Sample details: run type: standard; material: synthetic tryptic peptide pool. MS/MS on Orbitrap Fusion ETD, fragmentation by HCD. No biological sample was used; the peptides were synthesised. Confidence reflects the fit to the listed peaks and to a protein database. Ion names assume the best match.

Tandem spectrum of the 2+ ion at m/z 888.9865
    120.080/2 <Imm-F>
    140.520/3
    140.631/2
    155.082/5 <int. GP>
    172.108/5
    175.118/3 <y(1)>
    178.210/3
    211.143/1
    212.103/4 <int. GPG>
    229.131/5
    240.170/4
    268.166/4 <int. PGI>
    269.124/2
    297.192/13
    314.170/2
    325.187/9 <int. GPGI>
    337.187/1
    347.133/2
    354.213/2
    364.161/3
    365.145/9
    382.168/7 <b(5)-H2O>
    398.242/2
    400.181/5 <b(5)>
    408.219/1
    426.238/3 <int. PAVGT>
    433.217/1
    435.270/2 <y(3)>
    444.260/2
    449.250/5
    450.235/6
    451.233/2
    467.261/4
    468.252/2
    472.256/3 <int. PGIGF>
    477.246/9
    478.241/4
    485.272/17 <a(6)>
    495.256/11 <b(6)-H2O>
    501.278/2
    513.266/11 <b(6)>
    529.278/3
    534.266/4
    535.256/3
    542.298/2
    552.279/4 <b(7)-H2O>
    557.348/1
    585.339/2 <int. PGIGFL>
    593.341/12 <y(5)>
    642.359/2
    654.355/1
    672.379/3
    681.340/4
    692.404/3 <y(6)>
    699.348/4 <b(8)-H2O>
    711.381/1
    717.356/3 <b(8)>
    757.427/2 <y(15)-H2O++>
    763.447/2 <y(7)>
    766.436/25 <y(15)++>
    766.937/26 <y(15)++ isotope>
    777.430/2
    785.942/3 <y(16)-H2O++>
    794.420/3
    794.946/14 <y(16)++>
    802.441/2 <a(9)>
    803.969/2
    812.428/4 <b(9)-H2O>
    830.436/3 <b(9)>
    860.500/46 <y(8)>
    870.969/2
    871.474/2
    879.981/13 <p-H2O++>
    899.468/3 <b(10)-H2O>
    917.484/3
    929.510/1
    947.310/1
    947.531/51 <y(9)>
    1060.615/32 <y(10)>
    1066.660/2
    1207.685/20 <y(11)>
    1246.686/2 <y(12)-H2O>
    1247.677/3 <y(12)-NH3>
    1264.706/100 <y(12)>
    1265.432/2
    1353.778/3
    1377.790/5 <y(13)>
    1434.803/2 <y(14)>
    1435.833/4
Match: STGPGIGFLSPAVGTLFR - 99%
Monoisotopic mass: 1775.9570 Da | Mass error: +0.8 ppm | Share of listed intensity explained: 76% | Bonds covered: 14 of 17 | Precursor neutral mass: 1775.958 Da